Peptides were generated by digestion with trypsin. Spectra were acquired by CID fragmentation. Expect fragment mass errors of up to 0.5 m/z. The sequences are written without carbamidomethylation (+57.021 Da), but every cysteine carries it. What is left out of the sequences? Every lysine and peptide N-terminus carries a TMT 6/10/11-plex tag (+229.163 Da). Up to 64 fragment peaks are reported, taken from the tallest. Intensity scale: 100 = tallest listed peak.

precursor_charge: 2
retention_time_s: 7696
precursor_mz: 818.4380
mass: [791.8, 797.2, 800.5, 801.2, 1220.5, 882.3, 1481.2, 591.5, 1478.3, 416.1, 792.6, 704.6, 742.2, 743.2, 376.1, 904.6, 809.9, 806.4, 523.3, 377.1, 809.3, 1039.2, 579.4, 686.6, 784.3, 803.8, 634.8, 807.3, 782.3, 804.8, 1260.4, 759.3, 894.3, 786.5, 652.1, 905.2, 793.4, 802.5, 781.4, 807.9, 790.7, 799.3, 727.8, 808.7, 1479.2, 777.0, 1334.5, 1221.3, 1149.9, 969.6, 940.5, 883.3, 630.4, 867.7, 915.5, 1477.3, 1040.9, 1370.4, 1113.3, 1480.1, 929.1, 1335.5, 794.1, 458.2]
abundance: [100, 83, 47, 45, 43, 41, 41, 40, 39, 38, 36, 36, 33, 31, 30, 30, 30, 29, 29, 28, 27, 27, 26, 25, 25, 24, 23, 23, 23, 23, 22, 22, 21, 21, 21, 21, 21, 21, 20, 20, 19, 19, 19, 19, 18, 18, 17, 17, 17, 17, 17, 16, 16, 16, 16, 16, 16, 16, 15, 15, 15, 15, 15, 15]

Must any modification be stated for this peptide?
No modification to report.

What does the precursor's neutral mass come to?
Mass (neutral) 1634.861 Da, computed as (m/z − 1.00728) × 2.

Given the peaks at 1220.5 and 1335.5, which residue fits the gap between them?
The difference is 115.0, which corresponds to aspartate (D), residue mass 115.0.

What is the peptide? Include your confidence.
ADYYLEEFK
Confidence in the match: very high

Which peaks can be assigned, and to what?
376.1 is y1, 523.3 is y2, 652.1 is y3, 781.4 is y4, 894.3 is y5, 1220.5 is y7, 1335.5 is y8, 416.1 is b2, 742.2 is b4, 1113.3 is b7, 1260.4 is b8, 809.3 is p-H2O²⁺, 1221.3 is y7+i

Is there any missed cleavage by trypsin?
There are none.

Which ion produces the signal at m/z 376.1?
Assignment for m/z 376.1: y1, i.e. the last residue (K), charge 1+.

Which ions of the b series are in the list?
b2, b4, b7 and b8.